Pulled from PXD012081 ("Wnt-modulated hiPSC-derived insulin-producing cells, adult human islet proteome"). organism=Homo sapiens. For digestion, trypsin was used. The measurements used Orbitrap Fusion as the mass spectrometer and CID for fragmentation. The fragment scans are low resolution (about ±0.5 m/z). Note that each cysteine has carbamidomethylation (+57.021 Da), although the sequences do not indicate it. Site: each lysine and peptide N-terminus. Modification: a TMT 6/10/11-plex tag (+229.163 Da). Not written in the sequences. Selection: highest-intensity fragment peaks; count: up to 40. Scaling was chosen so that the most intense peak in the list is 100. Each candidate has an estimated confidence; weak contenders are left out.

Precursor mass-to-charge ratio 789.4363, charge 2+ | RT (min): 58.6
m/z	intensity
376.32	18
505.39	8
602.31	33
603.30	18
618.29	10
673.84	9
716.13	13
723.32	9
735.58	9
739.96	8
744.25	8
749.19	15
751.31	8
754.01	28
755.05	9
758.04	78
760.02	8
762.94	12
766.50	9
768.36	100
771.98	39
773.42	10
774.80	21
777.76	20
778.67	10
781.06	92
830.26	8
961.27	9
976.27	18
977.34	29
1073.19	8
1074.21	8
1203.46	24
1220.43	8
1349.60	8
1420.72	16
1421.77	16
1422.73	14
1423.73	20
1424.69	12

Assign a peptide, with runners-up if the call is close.
EQDNLMLEK
Probability: 0.99
Lower-ranked matches: none

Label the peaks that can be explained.
376.32 -> y1; 505.39 -> y2; 602.31 -> b3; 618.29 -> y3; 716.13 -> b4; 749.19 -> y4; 976.27 -> y6; 1073.19 -> b7; 1074.21 -> y7-NH3